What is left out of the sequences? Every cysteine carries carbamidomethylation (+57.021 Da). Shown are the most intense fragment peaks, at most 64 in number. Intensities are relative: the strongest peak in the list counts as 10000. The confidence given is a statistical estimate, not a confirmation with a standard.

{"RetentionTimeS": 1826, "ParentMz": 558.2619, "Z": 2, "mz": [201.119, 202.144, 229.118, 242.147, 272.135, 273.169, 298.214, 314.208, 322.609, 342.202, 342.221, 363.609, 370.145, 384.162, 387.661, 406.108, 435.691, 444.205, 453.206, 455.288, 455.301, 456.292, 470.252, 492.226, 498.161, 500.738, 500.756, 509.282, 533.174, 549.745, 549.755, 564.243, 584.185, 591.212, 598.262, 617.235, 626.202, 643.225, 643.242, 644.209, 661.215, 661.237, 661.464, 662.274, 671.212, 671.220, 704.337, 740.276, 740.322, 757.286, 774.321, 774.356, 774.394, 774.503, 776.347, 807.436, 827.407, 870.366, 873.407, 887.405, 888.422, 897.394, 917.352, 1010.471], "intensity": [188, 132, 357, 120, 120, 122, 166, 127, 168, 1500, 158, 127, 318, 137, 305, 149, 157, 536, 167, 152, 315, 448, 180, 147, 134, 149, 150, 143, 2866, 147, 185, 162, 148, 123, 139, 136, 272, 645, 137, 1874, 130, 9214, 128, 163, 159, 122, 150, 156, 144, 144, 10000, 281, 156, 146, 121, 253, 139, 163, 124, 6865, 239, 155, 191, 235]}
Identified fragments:
- y3 +Y[Phospho]DR, 533.174
- y4 +Q, 661.237
- y5 +I, 774.321
- y5++, 387.661
- y6 +L, 887.405
- y6++, 444.205
- y7++ +I, 500.738
- b2 +DI, 229.118
- b3 +L, 342.202
- b4 +I, 455.288
- y2-H2O, 272.135
- y4-H2O, 643.225
- y4-NH3, 644.209
- y4-NH3++, 322.609
- y5-NH3, 757.286
- y6-NH3, 870.366
- y6-NH3++, 435.691
- y7-NH3++, 492.226
- a3, 314.208
- parent-NH3++, 549.745
- int LIQY[Phospho], 598.262
Best hit: DILIQY[Phospho]DR (very strong, 99%)
PTMs: phosphorylation on Y6
Molecular formula: C46H75N12O18P
Calculated monoisotopic mass: 1114.5060 Da
Precursor error: +2.9 ppm
Share of listed intensity explained: 83%
Bonds covered: 5 of 7
Organism: Homo sapiens
Precursor neutral mass: 1114.509 Da
Order not fixed by the main ion series: Y6-R8

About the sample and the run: This one is from Homo sapiens. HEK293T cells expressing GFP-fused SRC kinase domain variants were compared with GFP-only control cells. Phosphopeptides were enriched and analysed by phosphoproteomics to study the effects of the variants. Recorded for this sample: strain: HEK293T; material: cell lysate; extract: TiO2 phosphopeptide enrichment. Digestion protease: trypsin.